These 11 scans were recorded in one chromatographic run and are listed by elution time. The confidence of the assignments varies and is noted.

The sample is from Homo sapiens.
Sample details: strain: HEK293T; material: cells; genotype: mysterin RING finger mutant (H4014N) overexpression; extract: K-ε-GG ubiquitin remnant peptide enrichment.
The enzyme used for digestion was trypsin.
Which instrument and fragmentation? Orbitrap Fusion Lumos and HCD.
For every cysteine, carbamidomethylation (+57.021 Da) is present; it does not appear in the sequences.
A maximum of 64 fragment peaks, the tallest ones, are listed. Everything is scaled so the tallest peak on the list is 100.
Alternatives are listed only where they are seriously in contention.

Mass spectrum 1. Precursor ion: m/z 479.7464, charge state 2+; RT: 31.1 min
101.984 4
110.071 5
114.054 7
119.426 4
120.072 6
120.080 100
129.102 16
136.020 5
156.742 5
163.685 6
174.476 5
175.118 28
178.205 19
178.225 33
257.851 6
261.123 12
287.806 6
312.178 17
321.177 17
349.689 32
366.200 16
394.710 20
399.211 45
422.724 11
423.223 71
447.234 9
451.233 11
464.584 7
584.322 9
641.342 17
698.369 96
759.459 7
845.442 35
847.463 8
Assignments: y1 (175.118), y2 (312.178), y3 (399.211), y4 (641.342), y4++ (321.177), y5 (698.369), y5++ (349.689), y6 (845.442), y6++ (423.223), b1 (114.054), b2 (261.123), internal-FGK[GG] (447.234), immonium H (110.071), immonium F (120.080)
Best match: [Acetyl]-AFGK[GG]SHR
Conf.: 0.99
Chemical formula: C41H63N15O12 | Mass error: +0.2 ppm | Taxon: Homo sapiens

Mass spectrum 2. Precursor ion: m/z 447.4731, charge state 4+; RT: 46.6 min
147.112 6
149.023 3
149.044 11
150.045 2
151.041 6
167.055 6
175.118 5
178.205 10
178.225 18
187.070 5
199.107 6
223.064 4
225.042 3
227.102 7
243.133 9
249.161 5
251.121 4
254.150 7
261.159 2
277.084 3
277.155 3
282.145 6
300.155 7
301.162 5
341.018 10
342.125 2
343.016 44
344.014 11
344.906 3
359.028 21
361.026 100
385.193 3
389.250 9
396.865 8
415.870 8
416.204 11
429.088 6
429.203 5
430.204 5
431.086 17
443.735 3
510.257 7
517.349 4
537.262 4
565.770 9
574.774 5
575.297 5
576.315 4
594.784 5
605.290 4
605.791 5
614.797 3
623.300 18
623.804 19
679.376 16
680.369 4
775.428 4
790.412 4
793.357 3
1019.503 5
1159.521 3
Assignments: y1 (147.112), y2 (389.250), y3 (517.349), y5 (775.428), y7 (1019.503), y7++ (510.257), y8++ (574.774), y9++ (623.300), y9+++ (415.870), b2 (187.070), b3 (300.155), b4 (429.203), y6-H2O++ (443.735), y8-H2O++ (565.770), y9-NH3++ (614.797), b3-H2O (282.145), y9+++ M+1 (416.204), y9++ M+1 (623.804)
Best match: EGLELPEDEEEKK[GG]K
Conf.: 0.90
Close rivals: EGLELPEDEEEK[GG]KK (prob. 0.05)
Chemical formula: C75H123N19O31 | Mass error: +0.0 ppm

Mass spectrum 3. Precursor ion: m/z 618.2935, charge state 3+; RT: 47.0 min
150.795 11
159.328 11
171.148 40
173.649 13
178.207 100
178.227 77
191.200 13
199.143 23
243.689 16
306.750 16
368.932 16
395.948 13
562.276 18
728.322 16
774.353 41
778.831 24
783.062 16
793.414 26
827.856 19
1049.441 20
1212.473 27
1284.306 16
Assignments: y4 (562.276), y6 (774.353), y9 (1212.473), y12++ (827.856), b2 (199.143), a2 (171.148)
Best match: VVVTK[GG]YCDPDSYHR
Conf.: 0.90
Chemical formula: C80H121N23O26S | Mass error: +0.7 ppm | Taxon: Homo sapiens

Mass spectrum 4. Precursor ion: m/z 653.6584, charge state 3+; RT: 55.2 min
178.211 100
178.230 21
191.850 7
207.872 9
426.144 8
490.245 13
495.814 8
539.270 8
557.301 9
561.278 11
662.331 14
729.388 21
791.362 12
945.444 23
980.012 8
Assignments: y4 (490.245), y5 (561.278), y6 (662.331), y7 (791.362), y9 (945.444), internal-K[GG]SIN (557.301)
Best match: ASEGLK[GG]SINPGETAPSMR
Conf.: 0.90
Chemical formula: C80H135N25O30S | Mass error: +0.3 ppm | Taxon: Homo sapiens

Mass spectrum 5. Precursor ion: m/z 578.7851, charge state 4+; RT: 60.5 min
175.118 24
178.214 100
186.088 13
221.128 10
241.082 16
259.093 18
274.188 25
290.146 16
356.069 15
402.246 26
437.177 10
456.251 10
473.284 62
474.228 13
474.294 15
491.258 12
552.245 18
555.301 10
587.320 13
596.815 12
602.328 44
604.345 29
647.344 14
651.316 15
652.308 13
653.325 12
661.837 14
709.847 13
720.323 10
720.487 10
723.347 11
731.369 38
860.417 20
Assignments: y1 (175.118), y2 (274.188), y3 (402.246), y4 (473.284), y5 (602.328), y6 (731.369), y7 (860.417), b4 (491.258), b5 (604.345), y4-NH3 (456.251), b4-NH3 (474.228), b5-NH3 (587.320), b10-H2O++ (653.325), internal-EE-H2O (241.082), internal-EE (259.093)
Best match: KTFNIK[GG]NDFTEEEEAQVR
Conf.: 0.98
Chemical formula: C99H154N28O36 | Mass error: +1.4 ppm | Taxon: Homo sapiens

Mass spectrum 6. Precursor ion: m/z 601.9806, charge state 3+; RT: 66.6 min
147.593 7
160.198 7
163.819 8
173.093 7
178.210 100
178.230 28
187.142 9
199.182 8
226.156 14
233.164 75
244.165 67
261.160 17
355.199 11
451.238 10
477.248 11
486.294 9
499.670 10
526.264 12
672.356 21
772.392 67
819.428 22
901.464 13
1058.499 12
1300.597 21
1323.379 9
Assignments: y2 (244.165), y4 (486.294), y6 (672.356), y7 (819.428), y13++ (772.392), b2 (261.160), y2-H2O (226.156), y3-H2O (355.199), b5-H2O (526.264), a2 (233.164)
Best match: IFPEGK[GG]AQFADIEPK
Conf.: 0.90
Chemical formula: C83H126N20O25 | Mass error: -0.2 ppm | Taxon: Homo sapiens

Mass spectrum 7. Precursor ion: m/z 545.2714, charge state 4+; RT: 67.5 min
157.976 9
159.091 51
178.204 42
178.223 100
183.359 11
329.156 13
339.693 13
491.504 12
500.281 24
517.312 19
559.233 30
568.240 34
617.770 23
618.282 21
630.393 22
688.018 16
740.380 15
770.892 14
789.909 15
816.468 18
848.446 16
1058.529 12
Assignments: y3 (517.312), y4 (630.393), y5 (816.468), b9++ (568.240), b10++ (617.770), y3-NH3 (500.281), b9-H2O++ (559.233), immonium W (159.091)
Best match: ENSHHWSWAVQWLQK[GG]K
Conf.: 0.85
Chemical formula: C100H140N30O26 | Mass error: +0.5 ppm | Taxon: Homo sapiens

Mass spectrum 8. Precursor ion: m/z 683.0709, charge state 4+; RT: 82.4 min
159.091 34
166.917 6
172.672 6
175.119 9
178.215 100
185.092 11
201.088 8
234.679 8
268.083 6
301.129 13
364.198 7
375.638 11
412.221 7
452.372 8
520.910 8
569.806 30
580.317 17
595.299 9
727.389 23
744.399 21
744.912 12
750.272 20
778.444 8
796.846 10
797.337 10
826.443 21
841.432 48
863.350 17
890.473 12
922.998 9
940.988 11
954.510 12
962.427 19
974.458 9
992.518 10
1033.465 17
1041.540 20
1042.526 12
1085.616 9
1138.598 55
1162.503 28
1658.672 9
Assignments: y1 (175.119), y3 (580.317), y4 (727.389), y4++ (364.198), y5 (841.432), y6 (954.510), y7 (1041.540), y8 (1138.598), y8++ (569.806), b6 (750.272), b6++ (375.638), b7 (863.350), b8 (962.427), b9 (1033.465), b10 (1162.503), internal-PS (185.092), internal-AE (201.088), internal-WN (301.129), internal-PSIN (412.221), immonium W (159.091)
Best match: CSSMHFLVAEWNEPSINFYK[GG]R
Conf.: 0.99
Chemical formula: C122H177N33O35S2 | Mass error: +0.7 ppm | Taxon: Homo sapiens

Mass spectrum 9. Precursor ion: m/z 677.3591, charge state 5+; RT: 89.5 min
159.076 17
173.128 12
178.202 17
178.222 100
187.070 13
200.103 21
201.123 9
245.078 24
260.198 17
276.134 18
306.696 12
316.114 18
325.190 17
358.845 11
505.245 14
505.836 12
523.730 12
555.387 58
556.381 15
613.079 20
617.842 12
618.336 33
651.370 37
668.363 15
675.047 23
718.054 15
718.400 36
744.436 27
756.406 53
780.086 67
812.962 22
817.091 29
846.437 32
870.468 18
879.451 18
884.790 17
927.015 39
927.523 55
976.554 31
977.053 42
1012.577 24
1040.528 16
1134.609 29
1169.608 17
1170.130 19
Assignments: y2 (260.198), y5 (555.387), y12++ (744.436), y13++ (812.962), y14++ (870.468), y15++ (927.015), y16++ (976.554), y16+++ (651.370), y17+++ (675.047), y18+++ (718.054), y19+++ (756.406), y20++ (1169.608), y20+++ (780.086), y23+++ (884.790), b5 (505.245), b6 (618.336), b8 (846.437), internal-DA-CO (159.076), internal-SL-CO (173.128), internal-DA (187.070), internal-AQ (200.103), internal-SL (201.123), internal-DE (245.078), internal-FQ (276.134), internal-ADE (316.114), y15++ M+1 (927.523), y16++ M+1 (977.053)
Best match: AAFQSLLDAQADEAVLDHPDLK[GG]HIDPVVLK
Conf.: 0.99
Chemical formula: C151H240N40O48 | Mass error: +0.7 ppm | Taxon: Homo sapiens

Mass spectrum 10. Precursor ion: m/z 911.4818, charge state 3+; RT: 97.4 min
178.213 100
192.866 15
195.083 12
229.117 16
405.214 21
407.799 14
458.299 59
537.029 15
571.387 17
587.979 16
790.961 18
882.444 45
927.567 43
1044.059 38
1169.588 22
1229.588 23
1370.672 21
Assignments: y4 (458.299), y5 (571.387), y8 (927.567), b2 (229.117)
Best match: VEGFLTPNK[GG]YDNEAIGLWLPLTK
Conf.: 0.60

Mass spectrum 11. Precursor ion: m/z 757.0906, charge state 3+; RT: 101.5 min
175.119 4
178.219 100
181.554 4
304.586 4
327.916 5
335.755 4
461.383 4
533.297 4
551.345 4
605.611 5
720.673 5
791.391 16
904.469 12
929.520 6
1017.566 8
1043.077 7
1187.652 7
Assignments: y1 (175.119), y4 (533.297), y6 (791.391), y7 (904.469), y8 (1017.566), y10 (1187.652), y16++ (1043.077)
Best match: LADLK[GG]QLWGLLIEETEKR
Conf.: 0.90
Chemical formula: C102H169N27O31 | Mass error: +1.0 ppm | Taxon: Homo sapiens